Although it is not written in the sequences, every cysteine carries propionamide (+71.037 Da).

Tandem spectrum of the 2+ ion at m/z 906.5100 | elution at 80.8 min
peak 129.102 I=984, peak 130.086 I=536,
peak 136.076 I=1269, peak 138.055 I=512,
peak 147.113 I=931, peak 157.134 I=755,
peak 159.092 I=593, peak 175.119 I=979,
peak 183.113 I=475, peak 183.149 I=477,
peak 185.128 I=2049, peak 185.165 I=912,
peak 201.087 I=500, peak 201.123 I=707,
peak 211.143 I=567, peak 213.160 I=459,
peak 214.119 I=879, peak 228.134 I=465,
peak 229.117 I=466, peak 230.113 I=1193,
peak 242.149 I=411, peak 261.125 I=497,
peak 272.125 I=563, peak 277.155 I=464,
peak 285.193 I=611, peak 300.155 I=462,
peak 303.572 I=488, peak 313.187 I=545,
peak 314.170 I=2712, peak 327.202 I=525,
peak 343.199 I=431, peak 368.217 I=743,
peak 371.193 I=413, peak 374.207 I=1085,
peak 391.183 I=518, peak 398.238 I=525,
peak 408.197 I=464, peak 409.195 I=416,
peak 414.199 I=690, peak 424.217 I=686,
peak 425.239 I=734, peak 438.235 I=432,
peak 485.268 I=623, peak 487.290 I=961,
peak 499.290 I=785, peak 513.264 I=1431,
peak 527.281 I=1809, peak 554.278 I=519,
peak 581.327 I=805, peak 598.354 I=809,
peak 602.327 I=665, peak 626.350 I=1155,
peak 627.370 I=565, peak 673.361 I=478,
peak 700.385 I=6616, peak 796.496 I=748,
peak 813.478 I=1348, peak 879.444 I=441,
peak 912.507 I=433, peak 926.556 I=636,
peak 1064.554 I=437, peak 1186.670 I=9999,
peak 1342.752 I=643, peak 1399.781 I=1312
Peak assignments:
y_1 +K 147.113
y_3 +N(deam)E 391.183
y_6 +PLV 700.385
y_7 +L 813.478
y_8 +L 926.556
y_10 +PY 1186.670
y_12 +GV 1342.752
y_13 +G 1399.781
b_2 +IA 185.128
b_3 +E 314.170
b_6 +VGG 527.281
b_7 +V 626.350
y_1-H2O 129.102
y_1-NH3 130.086
a_2 157.134
a_6 499.290
a_7 598.354
internal LP-CO 183.149
internal LV-CO 185.165
internal AE 201.087
internal EV-CO 201.123
internal LP 211.143
internal LV 213.160
internal VGG 214.119
internal EV 229.117
internal PY 261.125
internal YL 277.155
internal AEV 300.155
internal VGGV 313.187
internal PYL 374.207
internal PLVN(deam) 425.239
internal PYLL 487.290
internal PLVN(deam)E 554.278
Y immonium 136.076
Top hit: IAEVGGVPYLLPLVN(deam)EK
Probability correct: 90%
Also possible: none close
Modifications: deamidation on N15; Calculated monoisotopic mass: 1811.0081 Da; Explained intensity: 71%; Bonds covered: 11 of 16; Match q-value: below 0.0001; Residues the ladder does not order: I1-A2, P8-Y9, P12-V14, N15-E16

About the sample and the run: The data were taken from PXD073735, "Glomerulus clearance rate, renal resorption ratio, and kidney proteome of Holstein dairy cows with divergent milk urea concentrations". The sample was obtained from Bos taurus. Sample conditions: strain: German Holstein; material: kidney cortex and medulla; medium: total mixed ration, 15% crude protein. Proteins were cut into peptides with trypsin. Spectra from Q Exactive HF.